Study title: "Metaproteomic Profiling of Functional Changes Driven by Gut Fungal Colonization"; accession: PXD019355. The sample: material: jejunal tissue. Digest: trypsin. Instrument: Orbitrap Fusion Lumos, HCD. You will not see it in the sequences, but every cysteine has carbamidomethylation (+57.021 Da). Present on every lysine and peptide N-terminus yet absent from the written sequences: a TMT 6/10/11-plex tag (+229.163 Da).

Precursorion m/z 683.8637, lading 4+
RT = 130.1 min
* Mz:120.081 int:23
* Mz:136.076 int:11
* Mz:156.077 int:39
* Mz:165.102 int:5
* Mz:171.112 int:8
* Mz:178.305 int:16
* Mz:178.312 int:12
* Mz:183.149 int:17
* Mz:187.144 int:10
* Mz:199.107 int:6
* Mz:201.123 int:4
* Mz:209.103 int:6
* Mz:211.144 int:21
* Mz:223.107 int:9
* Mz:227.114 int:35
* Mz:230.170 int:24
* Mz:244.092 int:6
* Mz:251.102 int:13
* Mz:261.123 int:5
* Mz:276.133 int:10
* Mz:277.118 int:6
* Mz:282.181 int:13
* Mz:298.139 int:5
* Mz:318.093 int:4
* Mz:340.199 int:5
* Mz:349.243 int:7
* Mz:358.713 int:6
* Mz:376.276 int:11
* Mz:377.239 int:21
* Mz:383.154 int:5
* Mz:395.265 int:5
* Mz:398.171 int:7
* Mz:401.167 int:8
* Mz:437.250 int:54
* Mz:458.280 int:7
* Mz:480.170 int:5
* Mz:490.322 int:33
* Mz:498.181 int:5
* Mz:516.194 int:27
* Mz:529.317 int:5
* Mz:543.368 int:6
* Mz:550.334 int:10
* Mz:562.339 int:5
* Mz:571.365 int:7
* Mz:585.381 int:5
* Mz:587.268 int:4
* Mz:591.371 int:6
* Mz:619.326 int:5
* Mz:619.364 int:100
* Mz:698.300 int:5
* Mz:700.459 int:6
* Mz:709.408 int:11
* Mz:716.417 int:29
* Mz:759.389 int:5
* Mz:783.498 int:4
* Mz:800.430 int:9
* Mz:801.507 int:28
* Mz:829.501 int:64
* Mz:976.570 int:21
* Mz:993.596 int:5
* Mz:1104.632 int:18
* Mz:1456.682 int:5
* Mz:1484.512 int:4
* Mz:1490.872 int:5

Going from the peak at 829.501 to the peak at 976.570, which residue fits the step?
With a residue mass of 147.068, phenylalanine (F) matches the gap of 147.069.

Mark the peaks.
y1 156.077 | y2 227.114 | y3 340.199 | y4 437.250 | y5 550.334 | y7 800.430 | b1 377.239 | b2 490.322 | b3 619.364 | b4 716.417 | b5 829.501 | b6 976.570 | b7 1104.632 | y2-H2O 209.103 | a1 349.243 | a3 591.371 | a5 801.507 | int(PT-CO) 171.112 | int(PI-CO) 183.149 | int(PT) 199.107 | int(VT) 201.123 | int(PI) 211.144 | int(SY-CO) 223.107 | int(SY) 251.102 | int(FQ) 276.133 | int(PLA) 282.181 | int(SDD) 318.093 | int(LPLA) 395.265 | int(PTSD) 401.167 | int(PTSDD) 516.194 | Imm-F 120.081 | Imm-Y 136.076 | intact tag 230.170

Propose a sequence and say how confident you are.
FLEPIFQPTSDDVTISYLPLAH
Conf.: very strong

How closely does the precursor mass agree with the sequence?
m/z (calc) = 683.8651; error = -2.0 ppm.

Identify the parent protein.
Long-chain-fatty-acid--CoA ligase 5 (Acsl5, Q8JZR0), residues 288 to 309.

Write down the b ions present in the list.
b1, b2, b3, b4, b5, b6 and b7.